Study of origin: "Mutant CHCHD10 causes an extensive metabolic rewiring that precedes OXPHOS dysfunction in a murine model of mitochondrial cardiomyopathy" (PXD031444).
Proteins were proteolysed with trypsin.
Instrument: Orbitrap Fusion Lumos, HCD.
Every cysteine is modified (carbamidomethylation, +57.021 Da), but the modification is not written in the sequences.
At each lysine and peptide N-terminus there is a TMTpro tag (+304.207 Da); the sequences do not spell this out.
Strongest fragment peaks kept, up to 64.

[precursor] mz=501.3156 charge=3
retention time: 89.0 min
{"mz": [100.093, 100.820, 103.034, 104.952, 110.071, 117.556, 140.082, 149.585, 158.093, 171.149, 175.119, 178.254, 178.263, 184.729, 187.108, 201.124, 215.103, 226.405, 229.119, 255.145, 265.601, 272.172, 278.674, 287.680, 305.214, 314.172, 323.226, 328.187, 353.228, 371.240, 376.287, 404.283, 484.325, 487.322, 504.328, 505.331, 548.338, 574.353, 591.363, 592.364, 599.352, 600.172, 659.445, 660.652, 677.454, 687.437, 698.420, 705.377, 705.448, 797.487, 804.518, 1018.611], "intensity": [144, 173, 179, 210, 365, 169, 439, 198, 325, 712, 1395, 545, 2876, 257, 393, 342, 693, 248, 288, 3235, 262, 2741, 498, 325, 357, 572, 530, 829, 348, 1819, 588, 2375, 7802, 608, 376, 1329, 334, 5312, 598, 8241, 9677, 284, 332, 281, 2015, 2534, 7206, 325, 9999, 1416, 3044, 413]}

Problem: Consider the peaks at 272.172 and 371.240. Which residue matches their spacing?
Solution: The difference is 99.068, which corresponds to valine (V), residue mass 99.068.

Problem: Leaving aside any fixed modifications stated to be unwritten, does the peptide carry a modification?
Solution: No, none to report.

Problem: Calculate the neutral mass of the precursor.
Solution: (m/z − 1.00728) × 3 = 1500.925 Da.

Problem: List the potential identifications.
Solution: VTSLVVDIVPR (near certain)

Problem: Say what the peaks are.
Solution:
m/z 705.448: b4
m/z 599.352: y5
m/z 592.364: b3
m/z 484.325: y4
m/z 698.420: y6
m/z 574.353: b3-H2O
m/z 255.145: y2-NH3
m/z 804.518: b5
m/z 272.172: y2
m/z 687.437: b4-H2O
m/z 404.283: b1
m/z 677.454: a4
m/z 371.240: y3
m/z 797.487: y7
m/z 175.119: y1
m/z 505.331: b2
m/z 328.187: VDI internal
m/z 215.103: VD internal
m/z 487.322: b2-H2O
m/z 376.287: a1
m/z 314.172: VVD internal
m/z 1018.611: b7
m/z 187.108: VD-CO internal
m/z 305.214: tag ion
m/z 353.228: y3-H2O
m/z 201.124: SL internal
m/z 158.093: y1-NH3
m/z 229.119: DI internal

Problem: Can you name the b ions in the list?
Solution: b1, b2, b3, b4, b5 and b7.

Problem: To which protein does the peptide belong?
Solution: Acylamino-acid-releasing enzyme (Apeh, Q8R146), residues 340 to 350.

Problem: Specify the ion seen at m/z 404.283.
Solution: m/z 404.283, ion b1, the first residue (V), charge 1+.